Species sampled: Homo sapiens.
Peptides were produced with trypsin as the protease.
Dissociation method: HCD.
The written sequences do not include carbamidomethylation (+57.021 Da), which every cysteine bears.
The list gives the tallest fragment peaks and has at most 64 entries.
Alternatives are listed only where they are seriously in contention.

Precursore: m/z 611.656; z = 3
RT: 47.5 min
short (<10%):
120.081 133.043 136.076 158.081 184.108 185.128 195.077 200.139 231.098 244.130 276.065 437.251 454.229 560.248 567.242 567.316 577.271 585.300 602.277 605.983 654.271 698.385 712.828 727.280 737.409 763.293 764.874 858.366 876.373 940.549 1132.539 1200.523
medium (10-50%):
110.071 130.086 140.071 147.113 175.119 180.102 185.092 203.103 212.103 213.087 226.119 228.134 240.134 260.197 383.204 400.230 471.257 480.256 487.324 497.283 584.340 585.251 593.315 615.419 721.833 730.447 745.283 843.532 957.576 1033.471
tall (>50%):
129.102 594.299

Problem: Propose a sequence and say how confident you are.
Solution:
1. ETEKDCLNLDKNLIK (99%)

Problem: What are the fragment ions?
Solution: y1 = 147.113, y2 = 260.197, y4 = 487.324, y5 = 615.419, y6 = 730.447, y7 = 843.532, y8 = 957.576, y12++ = 737.409, b2 = 231.098, b6 = 763.293, b7 = 876.373, y1-H2O = 129.102, y1-NH3 = 130.086, y8-NH3 = 940.549, b2-H2O = 213.087, b5-H2O = 585.251, b6-H2O = 745.283, b7-H2O = 858.366, b10-H2O = 1200.523, b12-H2O++ = 721.833, a2 = 203.103, p-NH3+++ = 605.983, int NLDK = 471.257, Imm-C(cam) = 133.043

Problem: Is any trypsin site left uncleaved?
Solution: It contains 2, located after K4 and K11.

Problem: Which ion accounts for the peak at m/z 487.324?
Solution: The identity of the m/z 487.324 peak is y4: the last 4 residues (NLIK), charge 1+.